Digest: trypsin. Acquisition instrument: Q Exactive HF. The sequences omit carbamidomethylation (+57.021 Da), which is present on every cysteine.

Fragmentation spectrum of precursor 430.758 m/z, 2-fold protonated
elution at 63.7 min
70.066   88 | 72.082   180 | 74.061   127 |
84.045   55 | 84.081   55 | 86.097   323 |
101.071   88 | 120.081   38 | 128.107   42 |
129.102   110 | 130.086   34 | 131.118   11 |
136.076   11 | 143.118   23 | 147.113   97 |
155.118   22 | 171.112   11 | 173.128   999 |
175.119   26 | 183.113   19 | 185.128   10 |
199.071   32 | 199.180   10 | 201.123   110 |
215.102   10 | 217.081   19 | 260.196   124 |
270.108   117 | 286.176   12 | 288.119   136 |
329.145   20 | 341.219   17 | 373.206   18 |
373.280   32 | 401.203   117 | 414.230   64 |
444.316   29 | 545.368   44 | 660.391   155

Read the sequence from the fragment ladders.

Given a precursor m/z of 430.758 and a charge of 2+, the neutral mass equals 859.501 Da.

y ladder, starting at 19.018 for water plus a proton, read from the C-terminus:
y1 147.113: +128.095 = K
y2 260.196: +113.083 = L/I
y3 373.280: +113.084 = L/I
y4 444.316: +71.036 = A
y5 545.368: +101.052 = T
y6 660.391: +115.023 = D
Between the last y ion and the whole peptide (MH+): 200.12 = perhaps L/I + S, or T + V (order unknown)

Together the steps give [200.12 Da]DTALLK, with each open stretch written as its mass. Leu and Ile weigh the same, so both are written L.

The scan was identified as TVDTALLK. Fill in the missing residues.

TV weighs 200.116, for the gap of 200.12.
The whole peptide comes to 859.501 Da, against 859.501 measured.

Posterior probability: 0.99
Peaks accounted for: 72.082 (imm. V); 74.061 (a1+); 84.081 (imm. K-NH3); 86.097 (imm. L/I); 129.102 (y1-H2O+); 130.086 (y1-NH3+); 147.113 (y1+); 173.128 (a2+); 183.113 (b2-H2O+); 185.128 (internal-AL); 199.071 (internal-DT-H2O); 201.123 (b2+); 215.102 (internal-VD); 217.081 (internal-DT); 260.196 (y2+); 270.108 (internal-DTA-H2O); 286.176 (internal-TAL); 288.119 (internal-DTA); 373.280 (y3+); 401.203 (internal-DTAL); 444.316 (y4+); 545.368 (y5+); 660.391 (y6+)